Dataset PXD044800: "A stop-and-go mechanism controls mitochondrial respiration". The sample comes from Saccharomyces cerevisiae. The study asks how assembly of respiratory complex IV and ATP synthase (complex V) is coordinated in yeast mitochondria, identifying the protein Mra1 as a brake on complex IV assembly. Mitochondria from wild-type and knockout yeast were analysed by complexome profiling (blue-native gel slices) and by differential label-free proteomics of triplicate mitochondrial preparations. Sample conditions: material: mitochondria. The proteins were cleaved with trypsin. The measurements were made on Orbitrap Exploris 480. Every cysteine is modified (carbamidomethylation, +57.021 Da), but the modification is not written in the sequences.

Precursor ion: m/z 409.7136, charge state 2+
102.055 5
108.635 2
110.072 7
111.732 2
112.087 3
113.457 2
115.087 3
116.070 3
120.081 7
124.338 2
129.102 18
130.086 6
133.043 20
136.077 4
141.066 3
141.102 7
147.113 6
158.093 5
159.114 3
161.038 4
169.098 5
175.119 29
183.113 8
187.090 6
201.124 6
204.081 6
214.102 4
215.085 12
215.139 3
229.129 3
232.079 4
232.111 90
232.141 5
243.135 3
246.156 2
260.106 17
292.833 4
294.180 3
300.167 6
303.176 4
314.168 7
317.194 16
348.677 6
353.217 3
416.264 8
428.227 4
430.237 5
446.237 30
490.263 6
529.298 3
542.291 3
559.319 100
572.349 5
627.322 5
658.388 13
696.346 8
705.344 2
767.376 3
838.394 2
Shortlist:
1. CVLEAAR, 0.99
Modifications: only the fixed ones; Elemental formula: C33H59N11O11S; Precursor mass error: +1.2 ppm; Explained intensity: 63%; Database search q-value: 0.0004; From protein: Cysteine desulfurase, mitochondrial (NFS1, P25374); Residues: 199-205; Protein's organism: Saccharomyces cerevisiae; Precursor neutral mass: 817.413 Da
Labelled peaks:
| m/z | ion |
|---|---|
| 175.119 | y1+ |
| 246.156 | y2+ |
| 317.194 | y3+ |
| 446.237 | y4+ |
| 559.319 | y5+ |
| 658.388 | y6+ |
| 260.106 | b2+ |
| 158.093 | y1-NH3+ |
| 229.129 | y2-NH3+ |
| 300.167 | y3-NH3+ |
| 428.227 | y4-H2O+ |
| 542.291 | y5-NH3+ |
| 133.043 | a1+ |
| 232.111 | a2+ |
| 215.139 | int. LE-CO |
| 243.135 | int. LE |
| 102.055 | Imm-E |
| 112.087 | Imm-R-NH3 |